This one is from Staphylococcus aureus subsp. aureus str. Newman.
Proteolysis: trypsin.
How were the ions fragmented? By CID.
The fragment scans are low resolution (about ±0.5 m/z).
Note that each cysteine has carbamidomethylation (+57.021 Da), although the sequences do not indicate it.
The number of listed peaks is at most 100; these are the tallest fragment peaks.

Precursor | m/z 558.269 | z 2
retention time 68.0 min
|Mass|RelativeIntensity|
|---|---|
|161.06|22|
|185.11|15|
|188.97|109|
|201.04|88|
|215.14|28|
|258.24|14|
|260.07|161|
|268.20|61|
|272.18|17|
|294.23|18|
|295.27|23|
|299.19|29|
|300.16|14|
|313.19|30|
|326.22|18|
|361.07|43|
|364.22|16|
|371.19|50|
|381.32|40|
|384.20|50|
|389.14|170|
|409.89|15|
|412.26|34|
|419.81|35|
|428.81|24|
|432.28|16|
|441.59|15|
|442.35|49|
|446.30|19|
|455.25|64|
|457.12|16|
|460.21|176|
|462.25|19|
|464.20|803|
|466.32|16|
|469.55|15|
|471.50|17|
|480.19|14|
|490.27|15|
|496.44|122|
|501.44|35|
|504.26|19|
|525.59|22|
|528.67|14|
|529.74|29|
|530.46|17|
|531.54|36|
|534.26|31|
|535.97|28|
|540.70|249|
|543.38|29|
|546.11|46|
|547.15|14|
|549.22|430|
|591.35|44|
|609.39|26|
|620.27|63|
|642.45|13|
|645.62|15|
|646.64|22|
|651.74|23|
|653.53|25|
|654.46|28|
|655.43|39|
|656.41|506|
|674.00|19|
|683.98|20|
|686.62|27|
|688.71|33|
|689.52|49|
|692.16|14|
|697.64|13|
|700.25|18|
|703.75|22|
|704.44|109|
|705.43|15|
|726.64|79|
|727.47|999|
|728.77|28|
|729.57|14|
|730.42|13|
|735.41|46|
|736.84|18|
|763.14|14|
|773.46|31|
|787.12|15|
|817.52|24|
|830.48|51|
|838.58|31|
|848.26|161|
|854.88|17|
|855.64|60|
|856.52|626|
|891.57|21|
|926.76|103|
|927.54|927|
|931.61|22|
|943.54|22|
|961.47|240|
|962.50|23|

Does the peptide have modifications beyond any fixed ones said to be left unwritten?
Yes. Modification entry: a heavy SILAC label on K10.

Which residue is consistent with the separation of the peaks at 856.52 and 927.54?
The residue mass of alanine (A) is 71.04, which matches the gap of 71.02.

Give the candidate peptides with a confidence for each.
#1 GMAEACDILK[+8.0142]	secure

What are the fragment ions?
727.47: y6
927.54: y8
464.20: y8^2+
856.52: y7
656.41: y5
549.22: prec-H2O^2+
961.47: b9
460.21: b5
389.14: b4
260.07: b3
848.26: b8
496.44: y4
188.97: b2
620.27: b6
268.20: y2
371.19: b4-H2O
735.41: b7
381.32: y3
428.81: y7^2+
962.50: b9 13C
161.06: a2
943.54: b9-H2O

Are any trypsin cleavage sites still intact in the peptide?
None present.